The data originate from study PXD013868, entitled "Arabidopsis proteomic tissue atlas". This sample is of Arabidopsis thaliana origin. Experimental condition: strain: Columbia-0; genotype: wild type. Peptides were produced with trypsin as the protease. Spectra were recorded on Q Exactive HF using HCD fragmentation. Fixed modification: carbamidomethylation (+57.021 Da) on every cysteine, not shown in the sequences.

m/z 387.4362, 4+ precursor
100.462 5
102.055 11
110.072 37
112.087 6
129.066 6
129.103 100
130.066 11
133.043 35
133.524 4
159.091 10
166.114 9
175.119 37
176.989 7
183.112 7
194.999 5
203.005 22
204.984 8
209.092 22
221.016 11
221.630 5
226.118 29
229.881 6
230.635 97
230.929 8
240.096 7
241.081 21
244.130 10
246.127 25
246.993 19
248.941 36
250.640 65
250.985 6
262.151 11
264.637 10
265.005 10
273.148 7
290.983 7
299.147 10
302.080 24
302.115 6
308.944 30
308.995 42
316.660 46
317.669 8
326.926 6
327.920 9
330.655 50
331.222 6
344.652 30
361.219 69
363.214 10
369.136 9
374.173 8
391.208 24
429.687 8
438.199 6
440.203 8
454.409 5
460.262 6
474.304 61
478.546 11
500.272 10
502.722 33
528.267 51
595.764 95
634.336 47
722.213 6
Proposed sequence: LDKWEQDGDERR (secure)
PTMs: none; Calculated mass: 1545.7172 Da; Precursor mass error: -1.0 ppm; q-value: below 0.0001
Fragment assignments:
175.119 → y1
331.222 → y2
166.114 → y2(2+)
460.262 → y3
230.635 → y3(2+)
316.660 → y5(2+)
374.173 → y6(2+)
438.199 → y7(2+)
502.722 → y8(2+)
595.764 → y9(2+)
440.203 → y10(3+)
478.546 → y11(3+)
221.630 → y3-H2O(2+)
429.687 → y7-NH3(2+)
102.055 → immonium E
112.087 → immonium R-NH3
159.091 → immonium W
Apparently also in the isolation window: RFSHCLVSR, charge 3, m/z 387.87; its peaks: y2 262.151, y3 361.219, b3 391.208, y4 474.304, b4 528.267, y5 634.336